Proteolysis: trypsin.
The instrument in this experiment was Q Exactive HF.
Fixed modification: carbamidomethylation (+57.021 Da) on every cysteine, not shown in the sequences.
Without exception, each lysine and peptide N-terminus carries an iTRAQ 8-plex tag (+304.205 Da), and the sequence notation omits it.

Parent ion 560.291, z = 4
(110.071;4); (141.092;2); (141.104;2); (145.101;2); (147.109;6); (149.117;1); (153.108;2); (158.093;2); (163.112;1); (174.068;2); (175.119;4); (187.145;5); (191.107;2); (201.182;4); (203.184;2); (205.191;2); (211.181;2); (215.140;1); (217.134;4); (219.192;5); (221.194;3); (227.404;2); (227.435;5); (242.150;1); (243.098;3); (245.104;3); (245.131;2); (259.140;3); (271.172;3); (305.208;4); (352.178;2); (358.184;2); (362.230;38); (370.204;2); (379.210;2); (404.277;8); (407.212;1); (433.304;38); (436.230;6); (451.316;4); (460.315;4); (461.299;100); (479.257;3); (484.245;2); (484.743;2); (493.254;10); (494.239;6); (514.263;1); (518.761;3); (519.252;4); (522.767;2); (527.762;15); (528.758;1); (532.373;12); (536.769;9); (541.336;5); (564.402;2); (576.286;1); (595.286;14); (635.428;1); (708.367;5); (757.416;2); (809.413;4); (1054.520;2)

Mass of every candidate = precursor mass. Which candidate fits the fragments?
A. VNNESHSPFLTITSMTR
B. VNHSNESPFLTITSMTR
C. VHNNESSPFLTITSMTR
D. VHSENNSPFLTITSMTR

Option D, VHSENNSPFLTITSMTR. Matched b and y fragment ions: 9 for A, 9 for B, 11 for C and 14 for D.

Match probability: 0.99
Assigned peaks:
y_1: 175.119
y_3: 407.212
y_4: 494.239
y_5: 595.286
y_6: 708.367
y_7: 809.413
b_1: 404.277
b_2: 541.336
b_2++: 271.172
b_4: 757.416
b_4++: 379.210
b_5++: 436.230
b_6++: 493.254
b_7++: 536.769
y_1-NH3: 158.093
y_2-NH3: 259.140
b_4-H2O++: 370.204
b_6-H2O++: 484.245
b_6-NH3++: 484.743
b_7-H2O: 1054.520
b_7-H2O++: 527.762
b_8-H2O++: 576.286
imm. H: 110.071